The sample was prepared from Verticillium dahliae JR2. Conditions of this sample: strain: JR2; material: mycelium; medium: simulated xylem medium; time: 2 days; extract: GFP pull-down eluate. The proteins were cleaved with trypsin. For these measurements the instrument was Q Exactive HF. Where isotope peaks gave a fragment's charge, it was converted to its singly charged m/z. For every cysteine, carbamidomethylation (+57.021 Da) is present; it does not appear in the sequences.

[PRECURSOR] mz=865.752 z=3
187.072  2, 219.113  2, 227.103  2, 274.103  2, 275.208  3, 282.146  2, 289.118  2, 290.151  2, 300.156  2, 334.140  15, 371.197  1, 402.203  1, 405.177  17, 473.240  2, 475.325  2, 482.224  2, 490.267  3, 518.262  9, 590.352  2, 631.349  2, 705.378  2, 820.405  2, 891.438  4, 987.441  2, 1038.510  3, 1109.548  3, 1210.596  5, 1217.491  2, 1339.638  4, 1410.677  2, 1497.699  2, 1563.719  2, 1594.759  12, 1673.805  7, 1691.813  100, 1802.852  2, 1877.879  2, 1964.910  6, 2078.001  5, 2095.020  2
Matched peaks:
275.208: y2
475.325: y4
590.352: y5
705.378: y6
820.405: y7
891.438: y8
1038.510: y9
1109.548: y10
1210.596: y11
1339.638: y12
1410.677: y13
1497.699: y14
1594.759: y15
1691.813: y16
1877.879: y18
1964.910: y19
2078.001: y20
187.072: b2
334.140: b3
405.177: b4
518.262: b5
631.349: b6
1673.805: y16-H2O
1802.852: y17-H2O
490.267: a5
219.113: int AF
227.103: int EP
274.103: int SGE
282.146: int PPS
290.151: int AFA
482.224: int PPSAE
Call: DAFALISGEPPSAETAFADDDSIKK
Certainty: 99%
Close rivals: -
Mods: none; Formula: C114H175N27O42; Calculated mass: 2594.2388 Da; Matched intensity: 93%; Source protein: 7alpha-cephem-methoxylase P8 chain (BJF96_g292, A0A2J8F8M8); Species: Verticillium dahliae; Measured neutral mass: 2594.234 Da; Order not shown by the fragments: D1-A2, G8-E9, S22-I23